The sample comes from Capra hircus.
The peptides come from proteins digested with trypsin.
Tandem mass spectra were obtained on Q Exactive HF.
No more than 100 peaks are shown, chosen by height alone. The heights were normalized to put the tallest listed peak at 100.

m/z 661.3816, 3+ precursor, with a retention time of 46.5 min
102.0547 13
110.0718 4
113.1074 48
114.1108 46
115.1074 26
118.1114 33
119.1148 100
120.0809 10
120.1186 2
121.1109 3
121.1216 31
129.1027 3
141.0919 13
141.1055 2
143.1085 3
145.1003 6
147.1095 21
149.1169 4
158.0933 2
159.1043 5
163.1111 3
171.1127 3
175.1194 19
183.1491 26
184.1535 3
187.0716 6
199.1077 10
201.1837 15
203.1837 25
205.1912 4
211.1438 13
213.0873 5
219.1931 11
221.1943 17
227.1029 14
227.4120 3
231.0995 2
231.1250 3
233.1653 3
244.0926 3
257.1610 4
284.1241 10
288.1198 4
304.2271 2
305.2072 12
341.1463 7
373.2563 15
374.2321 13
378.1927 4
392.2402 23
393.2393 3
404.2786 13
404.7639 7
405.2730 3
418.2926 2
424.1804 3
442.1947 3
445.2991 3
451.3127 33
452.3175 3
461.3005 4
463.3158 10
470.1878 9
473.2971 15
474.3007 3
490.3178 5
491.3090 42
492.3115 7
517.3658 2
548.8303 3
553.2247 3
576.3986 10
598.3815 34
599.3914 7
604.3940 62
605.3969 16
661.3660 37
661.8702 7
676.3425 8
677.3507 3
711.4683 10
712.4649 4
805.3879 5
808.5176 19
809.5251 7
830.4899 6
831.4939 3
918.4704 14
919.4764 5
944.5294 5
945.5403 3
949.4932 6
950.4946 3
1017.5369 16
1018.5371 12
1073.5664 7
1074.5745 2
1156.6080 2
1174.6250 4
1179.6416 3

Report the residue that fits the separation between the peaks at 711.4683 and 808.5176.
Gap 97.0493: proline (P), residue mass 97.0528.

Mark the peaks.
y1+ +K[iTRAQ8plex]	451.3127
y2+ +F	598.3815
y3+ +L	711.4683
y4+ +P	808.5176
y4++	404.7639
b1+ +[iTRAQ8plex]-S	392.2402
b2+ +V	491.3090
b3+ +L	604.3940
b5+ +PE	830.4899
b7+ +GG	944.5294
b8+ +E	1073.5664
b9+ +T	1174.6250
b2-H2O+	473.2971
b9-H2O+	1156.6080
a2+	463.3158
a3+	576.3986
internal EGG	244.0926
internal PEG	284.1241
internal PEGGE	470.1878
imm. E	102.0547
reporter ion	113.1074
reporter ion	114.1108
reporter ion	115.1074
reporter ion	118.1114
reporter ion	119.1148
reporter ion	120.1186
reporter ion	121.1109
reporter ion	121.1216
y1+ M+1	452.3175
b2-H2O+ M+1	474.3007
b2+ M+1	492.3115
b3+ M+1	605.3969
y4+ M+1	809.5251
b5+ M+1	831.4939
b7+ M+1	945.5403
b8+ M+1	1074.5745

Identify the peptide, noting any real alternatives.
[iTRAQ8plex]-SVLPEGGETPLFK[iTRAQ8plex] (prob. 0.99)

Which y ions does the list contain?
y1, y2, y3 and y4.